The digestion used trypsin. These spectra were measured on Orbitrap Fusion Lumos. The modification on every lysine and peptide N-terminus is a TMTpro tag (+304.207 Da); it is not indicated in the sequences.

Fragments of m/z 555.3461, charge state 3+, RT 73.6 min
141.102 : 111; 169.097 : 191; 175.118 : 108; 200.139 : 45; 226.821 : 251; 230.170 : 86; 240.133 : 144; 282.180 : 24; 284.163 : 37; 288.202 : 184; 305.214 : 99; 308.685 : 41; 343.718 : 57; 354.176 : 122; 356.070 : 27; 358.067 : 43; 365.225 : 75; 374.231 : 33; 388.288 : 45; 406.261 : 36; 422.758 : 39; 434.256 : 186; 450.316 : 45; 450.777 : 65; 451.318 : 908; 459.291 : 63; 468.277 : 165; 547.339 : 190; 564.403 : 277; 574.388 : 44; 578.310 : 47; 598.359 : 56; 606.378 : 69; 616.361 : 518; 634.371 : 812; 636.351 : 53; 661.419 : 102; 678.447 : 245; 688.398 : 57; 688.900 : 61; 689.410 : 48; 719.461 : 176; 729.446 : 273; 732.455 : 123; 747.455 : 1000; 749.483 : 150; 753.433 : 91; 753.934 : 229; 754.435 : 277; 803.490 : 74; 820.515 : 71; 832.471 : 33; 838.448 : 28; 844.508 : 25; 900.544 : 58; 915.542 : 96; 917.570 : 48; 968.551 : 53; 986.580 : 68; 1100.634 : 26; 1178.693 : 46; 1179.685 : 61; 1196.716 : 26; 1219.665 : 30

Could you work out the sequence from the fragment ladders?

With m/z 555.3461 and charge 3+, the precursor has a neutral mass of 1663.016 Da.

Here is the y series, read from the C-terminus and starting from water plus a proton (19.018):
y1 451.318: +432.300 = K(+304.21)
y2 564.403: +113.085 = L/I
y3 678.447: +114.044 = N
y4 749.483: +71.036 = A
y5 820.515: +71.032 = A
y6 917.570: +97.055 = P
The last y ion falls 746.45 short of MH+, which corresponds to a gap that this step does not resolve

b ladder from the N-terminus, baseline proton = 1.007:
b1 434.256: +433.249 = E with the terminal +304.21
b2 547.339: +113.083 = L/I
b3 634.371: +87.032 = S
b4 747.455: +113.084 = L/I
b5 844.508: +97.053 = P
b6 915.542: +71.034 = A
b7 986.580: +71.038 = A
b8 1100.634: +114.054 = N
MH+ - H2O - last b ion: 545.38 = tentatively K(+304.21) + L/I, order unknown

The matching sequence is ELSLPAANLK, which has a calculated mass of 1663.017 Da. Telling L from I takes more than these masses.

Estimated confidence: 99%
Peak annotations: 141.102 = PA-CO internal | 169.097 = PA internal | 240.133 = PAA internal | 282.180 = LPA internal | 305.214 = whole tag | 354.176 = PAAN internal | 406.261 = a1 | 434.256 = b1 | 450.777 = y6-NH3++ | 451.318 = y1 | 459.291 = y6++ | 547.339 = b2 | 564.403 = y2 | 606.378 = a3 | 616.361 = b3-H2O | 634.371 = b3 | 661.419 = y3-NH3 | 678.447 = y3 | 719.461 = a4 | 729.446 = b4-H2O | 732.455 = y4-NH3 | 747.455 = b4 | 749.483 = y4 | 803.490 = y5-NH3 | 820.515 = y5 | 844.508 = b5 | 900.544 = y6-NH3 | 915.542 = b6 | 917.570 = y6 | 986.580 = b7 | 1100.634 = b8